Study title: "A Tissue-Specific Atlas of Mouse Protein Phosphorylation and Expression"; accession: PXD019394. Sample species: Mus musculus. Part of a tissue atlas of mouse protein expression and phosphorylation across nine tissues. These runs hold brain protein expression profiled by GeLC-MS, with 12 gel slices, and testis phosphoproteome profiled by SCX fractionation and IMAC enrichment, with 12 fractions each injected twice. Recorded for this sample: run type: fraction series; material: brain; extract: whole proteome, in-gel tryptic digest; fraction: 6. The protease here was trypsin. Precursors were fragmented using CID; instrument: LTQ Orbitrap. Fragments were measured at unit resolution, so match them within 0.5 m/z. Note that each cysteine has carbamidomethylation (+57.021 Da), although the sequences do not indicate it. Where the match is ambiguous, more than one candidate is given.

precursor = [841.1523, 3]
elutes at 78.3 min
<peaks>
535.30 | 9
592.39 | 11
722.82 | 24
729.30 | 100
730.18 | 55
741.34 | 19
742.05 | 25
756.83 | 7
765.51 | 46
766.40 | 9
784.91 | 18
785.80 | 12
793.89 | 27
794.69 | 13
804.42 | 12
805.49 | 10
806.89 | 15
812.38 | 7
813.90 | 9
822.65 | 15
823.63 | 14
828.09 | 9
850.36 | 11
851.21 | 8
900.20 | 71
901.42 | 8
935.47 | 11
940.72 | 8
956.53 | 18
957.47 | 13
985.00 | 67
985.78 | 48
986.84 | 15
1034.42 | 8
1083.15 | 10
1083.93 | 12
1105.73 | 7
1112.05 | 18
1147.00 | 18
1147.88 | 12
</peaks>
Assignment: EVAGPVGLVLEPPTLPLHQ[+0.9840]ALTLR
Probability correct: 70%
Labelled peaks:
| m/z | ion |
|---|---|
| 535.30 | b6-H2O |
| 592.39 | b7-H2O |
| 729.30 | y13(2+) |
| 765.51 | y22(3+) |
| 793.89 | y14(2+) |
| 804.42 | b9-H2O |
| 822.65 | b9 |
| 850.36 | y15(2+) |
| 900.20 | y16(2+) |
| 935.47 | b10 |
| 956.53 | y17(2+) |
| 985.00 | y18(2+) |
| 1034.42 | y19(2+) |
| 1083.15 | y20(2+) |
| 1112.05 | y21(2+) |